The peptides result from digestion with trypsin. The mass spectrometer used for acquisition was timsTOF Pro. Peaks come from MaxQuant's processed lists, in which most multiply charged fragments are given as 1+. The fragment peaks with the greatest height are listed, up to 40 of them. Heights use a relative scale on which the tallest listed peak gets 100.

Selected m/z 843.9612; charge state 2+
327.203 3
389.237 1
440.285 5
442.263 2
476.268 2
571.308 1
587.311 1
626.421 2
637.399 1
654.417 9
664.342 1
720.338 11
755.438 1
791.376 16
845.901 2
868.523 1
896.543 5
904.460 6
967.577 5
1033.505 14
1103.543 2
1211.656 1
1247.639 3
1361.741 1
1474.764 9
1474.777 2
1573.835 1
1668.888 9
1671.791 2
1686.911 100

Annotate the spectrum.
389.237 is y3 | 476.268 is y4 | 720.338 is y6 | 791.376 is y7 | 904.460 is y8 | 1033.505 is y9 | 1247.639 is y10 | 1474.764 is y12 | 1573.835 is y13 | 327.203 is b3 | 440.285 is b4 | 654.417 is b5 | 896.543 is b7 | 967.577 is b8 | 1211.656 is b10 | 587.311 is y5-H2O | 637.399 is b5-NH3 | 626.421 is a5 | 1686.911 is parent | 442.263 is NLK(hib) internal | 571.308 is NLK(hib)E internal

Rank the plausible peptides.
LVNLK(hib)ELADESLEK
Reliability: 90%

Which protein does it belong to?
Acetyl-coenzyme A synthetase, cytoplasmic (Acss2, Q9QXG4), residues 223 to 236; the same sequence is also encoded elsewhere (other genes: 1).